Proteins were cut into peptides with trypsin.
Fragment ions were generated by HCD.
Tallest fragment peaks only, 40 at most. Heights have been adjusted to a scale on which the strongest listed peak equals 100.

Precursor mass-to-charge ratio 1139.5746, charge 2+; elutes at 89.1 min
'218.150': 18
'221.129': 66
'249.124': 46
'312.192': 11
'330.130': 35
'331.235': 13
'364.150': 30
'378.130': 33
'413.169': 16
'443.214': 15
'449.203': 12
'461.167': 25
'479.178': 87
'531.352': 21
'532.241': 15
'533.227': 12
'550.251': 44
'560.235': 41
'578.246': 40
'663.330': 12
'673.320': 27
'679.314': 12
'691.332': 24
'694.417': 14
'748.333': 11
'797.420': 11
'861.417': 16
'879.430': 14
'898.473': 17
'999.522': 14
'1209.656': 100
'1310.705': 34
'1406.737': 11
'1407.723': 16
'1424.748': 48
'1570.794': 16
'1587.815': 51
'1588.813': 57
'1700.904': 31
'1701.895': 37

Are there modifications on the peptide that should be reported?
The answer is no.

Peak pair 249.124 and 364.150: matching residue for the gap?
They sit 115.026 apart, and that matches aspartate (D) (residue mass 115.027).

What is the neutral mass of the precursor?
It is 2277.135 Da, since (m/z − 1.00728) × 2 gives that value.

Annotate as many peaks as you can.
m/z 218.150: y(2)
m/z 331.235: y(3)
m/z 531.352: y(5)
m/z 694.417: y(6)
m/z 797.420: y(7)
m/z 898.473: y(8)
m/z 999.522: y(9)
m/z 1209.656: y(11)
m/z 1310.705: y(12)
m/z 1424.748: y(13)
m/z 1587.815: y(14)
m/z 1700.904: y(15)
m/z 249.124: b(2)
m/z 364.150: b(3)
m/z 479.178: b(4)
m/z 578.246: b(5)
m/z 691.332: b(6)
m/z 1406.737: y(13)-H2O
m/z 1407.723: y(13)-NH3
m/z 1570.794: y(14)-NH3
m/z 461.167: b(4)-H2O
m/z 560.235: b(5)-H2O
m/z 673.320: b(6)-H2O
m/z 221.129: a(2)
m/z 550.251: a(5)
m/z 312.192: internal TPL
m/z 330.130: internal DDV
m/z 378.130: internal FDD
m/z 443.214: internal DDVL
m/z 679.314: internal PLTTCY
m/z 1588.813: y(14)+i
m/z 1701.895: y(15)+i

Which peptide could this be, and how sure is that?
#1 TFDDVLYNTPLTTCYSLIAK (99%)

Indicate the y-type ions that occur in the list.
y2, y3, y5, y6, y7, y8, y9, y11, y12, y13, y14 and y15.

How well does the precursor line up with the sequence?
Calculated m/z: 1139.5692; error: +4.7 ppm.